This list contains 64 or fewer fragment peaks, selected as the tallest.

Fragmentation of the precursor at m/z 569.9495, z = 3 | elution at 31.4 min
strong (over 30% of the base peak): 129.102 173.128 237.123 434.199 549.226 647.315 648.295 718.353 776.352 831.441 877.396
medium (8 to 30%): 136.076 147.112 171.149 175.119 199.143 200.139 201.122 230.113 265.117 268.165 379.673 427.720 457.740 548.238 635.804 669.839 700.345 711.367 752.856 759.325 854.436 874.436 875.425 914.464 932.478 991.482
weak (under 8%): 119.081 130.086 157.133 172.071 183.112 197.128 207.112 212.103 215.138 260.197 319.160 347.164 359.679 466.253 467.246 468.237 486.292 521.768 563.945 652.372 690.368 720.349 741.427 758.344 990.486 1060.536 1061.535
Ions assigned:
y5+: 549.23
y6+: 648.30
b7+: 718.35
y4+: 434.20
y7+: 776.35
y8+: 877.40
b6+: 647.32
b8+: 831.44
y1+: 175.12
int TQ: 230.11
y7-NH3+: 759.33
y7-H2O++: 379.67
b9-H2O+: 914.46
b9-H2O++: 457.74
b7-H2O+: 700.35
b9+: 932.48
int LT-H2O: 197.13
y3+: 347.16
y10+: 1061.54
y7-H2O+: 758.34
b7++: 359.68
b10+: 1060.54
int LT: 215.14
int TQ-H2O: 212.10
b10-H2O++: 521.77
prec-H2O+++: 563.95
y9+: 990.49
Interpretation: KTC(+57.02)SAVALTQVDSGDR (confidence 99%)
Modifications: carbamidomethylation on C3; Elemental formula: C68H118N22O27S; Error: +0.5 ppm; Protein's organism: Nasonia vitripennis; Residues whose order the peaks leave open: K1-V6, G14-D15

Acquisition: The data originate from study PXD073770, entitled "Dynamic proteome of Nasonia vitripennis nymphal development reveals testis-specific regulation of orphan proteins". Species: Nasonia vitripennis. Protein cleavage by trypsin. Measurements were performed with Q Exactive HF as the instrument.